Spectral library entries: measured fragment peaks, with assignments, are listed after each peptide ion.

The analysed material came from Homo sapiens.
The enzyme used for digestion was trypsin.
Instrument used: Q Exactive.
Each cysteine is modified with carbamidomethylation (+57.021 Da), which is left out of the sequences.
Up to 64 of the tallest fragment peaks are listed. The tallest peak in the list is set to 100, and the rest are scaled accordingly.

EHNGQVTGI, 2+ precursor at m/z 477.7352
[129.10, 39]
[143.12, 18]
[147.11, 20]
[166.06, 18]
[175.12, 22]
[189.12, 20] "y2+"
[220.11, 17]
[223.13, 15]
[226.13, 13]
[237.13, 43]
[249.10, 15] "b2-H2O+"
[251.15, 15]
[258.14, 25]
[267.11, 21] "b2+"
[276.15, 21]
[290.17, 13] "y3+"
[304.14, 18]
[350.22, 16]
[356.15, 16]
[381.15, 13] "b3+"
[404.21, 15] "y8-H2O++"
[413.25, 14]
[420.16, 14] "b4-H2O+"
[427.73, 75]
[437.19, 28]
[455.20, 28]
[460.22, 37]
[466.24, 14]
[466.74, 40]
[502.25, 100]
[515.26, 54]
[531.20, 15]
[548.22, 59] "b5-H2O+"
[558.29, 79]
[566.23, 91] "b5+"
[569.31, 26]
[579.30, 17]
[603.30, 59]
[614.30, 42]
[629.33, 34]
[636.34, 57]
[647.29, 28] "b6-H2O+"
[665.30, 60] "b6+"
[672.33, 95]
[683.36, 21]
[686.35, 13]
[698.38, 13]
[699.38, 39]
[705.34, 34]
[708.33, 16]
[710.32, 17]
[716.38, 36]
[717.39, 93]
[722.33, 13]
[727.37, 39]
[743.37, 63]
[748.34, 16] "b7-H2O+"
[773.39, 15]
[775.39, 32]
[782.39, 17]
[783.38, 42]
[796.38, 62]
[812.40, 34]
[823.37, 15] "b8+"
Estimated confidence: 99%